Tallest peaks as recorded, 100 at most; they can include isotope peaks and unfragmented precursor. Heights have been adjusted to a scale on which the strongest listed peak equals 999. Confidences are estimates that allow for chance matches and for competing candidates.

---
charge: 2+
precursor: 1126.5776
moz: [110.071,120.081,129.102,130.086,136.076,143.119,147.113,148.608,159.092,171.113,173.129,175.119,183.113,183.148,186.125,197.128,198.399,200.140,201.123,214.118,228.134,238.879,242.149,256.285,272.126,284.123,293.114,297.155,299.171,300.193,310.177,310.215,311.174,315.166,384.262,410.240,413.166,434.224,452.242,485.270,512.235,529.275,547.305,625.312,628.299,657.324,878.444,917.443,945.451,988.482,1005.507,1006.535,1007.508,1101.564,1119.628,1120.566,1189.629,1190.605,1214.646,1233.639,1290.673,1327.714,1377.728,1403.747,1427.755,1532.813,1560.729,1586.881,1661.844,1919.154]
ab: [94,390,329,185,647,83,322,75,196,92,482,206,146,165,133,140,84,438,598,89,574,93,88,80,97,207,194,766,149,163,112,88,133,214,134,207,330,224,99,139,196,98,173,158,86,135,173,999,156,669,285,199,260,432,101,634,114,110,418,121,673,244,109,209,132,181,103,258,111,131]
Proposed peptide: NLSLYEELGILETTELSGE[Methyl]K (confidence 85%)
Modified residues: methylation on E19
Chemical formula: C99H162N22O37
Calculated monoisotopic mass: 2251.1471 Da
Explained intensity: 38%
Backbone bonds with an ion: 12 of 19
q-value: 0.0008
Protein match: Zinc-specific metallo-regulatory protein (zur, P54479)
Order not shown by the fragments: N1-L2, L4-Y5, L11-E12, T13-E15, S17-E19
Fragment annotation:
ion	m/z
y1+	147.113
y4+	434.224
y5+	547.305
y8+	878.444
y10+	1120.566
y11+	1233.639
y12+	1290.673
y13+	1403.747
y14+	1532.813
y15+	1661.844
b2+	228.134
b3+	315.166
y1-H2O+	129.102
y1-NH3+	130.086
b3-H2O+	297.155
b4-H2O+	410.240
b8-NH3+	945.451
a2+	200.140
Imm-Y	136.076

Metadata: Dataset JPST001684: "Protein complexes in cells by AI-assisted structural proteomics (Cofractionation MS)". Sample source (organism): Bacillus subtilis subsp. subtilis str. 168. Experimental condition: strain: 168. Digestion protease: trypsin. For these measurements the instrument was Q Exactive.